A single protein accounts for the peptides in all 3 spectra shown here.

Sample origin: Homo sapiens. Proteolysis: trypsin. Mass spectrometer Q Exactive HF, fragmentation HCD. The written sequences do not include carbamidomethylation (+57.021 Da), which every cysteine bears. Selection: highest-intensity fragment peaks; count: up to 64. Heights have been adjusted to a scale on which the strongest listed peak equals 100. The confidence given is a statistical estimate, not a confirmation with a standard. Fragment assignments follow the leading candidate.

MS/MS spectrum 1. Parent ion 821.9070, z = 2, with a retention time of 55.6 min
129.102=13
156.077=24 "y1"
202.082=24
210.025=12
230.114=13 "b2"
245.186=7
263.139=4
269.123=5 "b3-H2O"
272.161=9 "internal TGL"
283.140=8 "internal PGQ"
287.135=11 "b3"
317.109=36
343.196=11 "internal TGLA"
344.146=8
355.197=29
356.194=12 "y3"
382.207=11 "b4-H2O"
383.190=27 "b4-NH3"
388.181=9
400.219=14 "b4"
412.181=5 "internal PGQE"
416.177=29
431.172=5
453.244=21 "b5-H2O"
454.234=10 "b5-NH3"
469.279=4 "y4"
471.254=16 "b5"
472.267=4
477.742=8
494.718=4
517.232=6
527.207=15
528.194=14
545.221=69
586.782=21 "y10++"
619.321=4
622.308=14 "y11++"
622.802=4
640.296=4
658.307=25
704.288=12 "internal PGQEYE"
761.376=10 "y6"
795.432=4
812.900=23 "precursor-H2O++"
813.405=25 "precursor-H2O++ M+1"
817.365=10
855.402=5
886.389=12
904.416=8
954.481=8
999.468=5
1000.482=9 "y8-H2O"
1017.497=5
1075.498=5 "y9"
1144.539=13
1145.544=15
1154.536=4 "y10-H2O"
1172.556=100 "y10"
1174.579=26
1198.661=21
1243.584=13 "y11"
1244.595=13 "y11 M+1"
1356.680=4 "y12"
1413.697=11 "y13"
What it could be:
  QTGLAPGQEYEISLH (0.99)

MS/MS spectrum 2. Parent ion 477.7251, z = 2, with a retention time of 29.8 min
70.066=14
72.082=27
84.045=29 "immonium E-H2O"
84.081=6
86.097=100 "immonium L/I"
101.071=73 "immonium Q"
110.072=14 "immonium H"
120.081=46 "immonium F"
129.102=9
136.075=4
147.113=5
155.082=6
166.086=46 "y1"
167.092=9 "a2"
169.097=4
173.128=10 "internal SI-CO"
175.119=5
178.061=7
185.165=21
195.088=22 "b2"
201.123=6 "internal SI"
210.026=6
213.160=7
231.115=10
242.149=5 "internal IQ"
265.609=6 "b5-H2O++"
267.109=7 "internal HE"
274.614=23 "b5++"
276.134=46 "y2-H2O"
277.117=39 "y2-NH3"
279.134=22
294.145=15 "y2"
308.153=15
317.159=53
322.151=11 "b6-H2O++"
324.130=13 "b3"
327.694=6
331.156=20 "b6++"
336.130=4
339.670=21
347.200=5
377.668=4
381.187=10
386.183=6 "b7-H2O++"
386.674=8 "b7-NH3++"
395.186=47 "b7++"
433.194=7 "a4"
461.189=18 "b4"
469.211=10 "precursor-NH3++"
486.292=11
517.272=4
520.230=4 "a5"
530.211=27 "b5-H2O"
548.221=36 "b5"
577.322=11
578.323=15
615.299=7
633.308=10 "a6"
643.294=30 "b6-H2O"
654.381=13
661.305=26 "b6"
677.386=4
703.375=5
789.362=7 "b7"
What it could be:
  GHEHSIQF (0.99)

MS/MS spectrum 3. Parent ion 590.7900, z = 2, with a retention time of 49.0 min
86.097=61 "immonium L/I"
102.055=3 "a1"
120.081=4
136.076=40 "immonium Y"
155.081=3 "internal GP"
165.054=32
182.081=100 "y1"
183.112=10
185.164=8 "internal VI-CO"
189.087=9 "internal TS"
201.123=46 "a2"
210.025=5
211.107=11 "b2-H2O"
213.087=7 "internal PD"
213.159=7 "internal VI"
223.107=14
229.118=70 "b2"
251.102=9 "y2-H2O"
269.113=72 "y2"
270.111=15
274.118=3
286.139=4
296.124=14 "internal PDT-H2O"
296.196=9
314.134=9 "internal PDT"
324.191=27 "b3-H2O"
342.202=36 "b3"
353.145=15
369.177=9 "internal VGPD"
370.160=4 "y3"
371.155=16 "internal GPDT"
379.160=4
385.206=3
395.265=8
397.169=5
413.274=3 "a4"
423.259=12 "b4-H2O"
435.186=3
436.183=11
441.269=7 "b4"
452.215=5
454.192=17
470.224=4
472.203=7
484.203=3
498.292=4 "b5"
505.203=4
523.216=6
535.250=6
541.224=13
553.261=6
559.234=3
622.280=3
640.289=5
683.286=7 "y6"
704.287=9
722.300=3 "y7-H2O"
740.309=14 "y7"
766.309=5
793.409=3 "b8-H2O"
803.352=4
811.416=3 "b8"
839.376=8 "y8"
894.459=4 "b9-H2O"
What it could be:
  EVIVGPDTTSY (0.99)

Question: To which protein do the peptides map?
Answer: Tenascin (TNC, P24821).